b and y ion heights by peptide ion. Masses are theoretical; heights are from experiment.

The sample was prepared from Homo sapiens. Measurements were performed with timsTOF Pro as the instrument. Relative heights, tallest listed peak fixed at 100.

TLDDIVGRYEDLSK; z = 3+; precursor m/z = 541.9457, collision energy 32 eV
445.193  21 b4
455.735  79 y7^2
462.256  32 y4
590.322  70 y10^2
705.349  100 y12^2
761.891  85 y13^2
967.484  6 y8
1033.531  36 b9
1294.664  30 y11

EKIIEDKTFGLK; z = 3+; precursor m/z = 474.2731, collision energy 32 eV
347.218  49 y6^2
371.229  55 b3
464.287  55 y4
525.795  100 y9^2
565.334  77 y5
693.429  64 y6
808.456  38 y7
937.499  78 y8
1050.583  37 y9

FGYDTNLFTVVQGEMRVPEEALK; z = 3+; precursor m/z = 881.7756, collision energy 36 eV
368.160  52 b3
460.277  79 y4
483.187  72 b4
584.235  51 b5
629.827  71 y11^2
686.372  92 y6
698.278  65 b6
743.390  100 y13^2
785.440  59 y7
792.924  60 y14^2
811.362  70 b7
843.448  42 y15^2
916.982  96 y16^2
958.430  29 b8
973.524  61 y17^2
1030.546  96 y18^2
1059.478  80 b9
1081.070  43 y19^2
1138.583  35 y20^2
1201.625  8 y10
1220.115  60 y21^2
1249.107  52 b22^2
1258.646  42 y11

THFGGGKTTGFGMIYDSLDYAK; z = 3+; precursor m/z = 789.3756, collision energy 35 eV
239.114  47 b2
381.213  47 y3
386.182  26 b3
443.204  34 b4
472.733  57 b10^2
496.240  37 y4
574.778  93 b12^2
640.298  100 b13^2
685.342  41 b7
696.356  68 y6
696.840  12 b14^2
778.372  72 b15^2
811.383  29 y7
879.401  54 b17^2
974.447  78 y8
990.972  41 y19^2
993.457  52 b19^2
1064.506  58 y20^2
1087.531  38 y9
1091.527  57 b11
1275.593  27 y11
1479.682  6 y13

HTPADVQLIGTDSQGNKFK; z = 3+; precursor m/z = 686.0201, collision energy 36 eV
407.204  51 b4
462.233  24 y8^2
522.231  62 b5
593.341  60 y5
621.299  24 b6
654.351  46 y12^2
718.381  92 y13^2
721.399  35 y6
732.360  78 b14^2
749.358  38 b7
808.431  43 y7
862.442  73 b8
909.473  72 y17^2
923.458  60 y8
959.997  22 y18^2
975.526  35 b9
1024.506  60 y9
1032.547  56 b10
1081.527  60 y10
1194.611  100 y11

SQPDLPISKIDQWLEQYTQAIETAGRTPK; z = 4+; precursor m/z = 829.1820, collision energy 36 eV
541.262  34 b5
629.373  36 y6
636.849  43 y12^2
718.381  56 y13^2
730.421  41 y7
782.410  100 y14^2
846.931  59 y15^2
875.954  49 b15^2
903.473  60 y16^2
972.547  31 y9
996.513  59 y17^2
1043.584  39 y10
1060.542  42 y18^2
1174.598  28 y20^2
1238.645  61 y21^2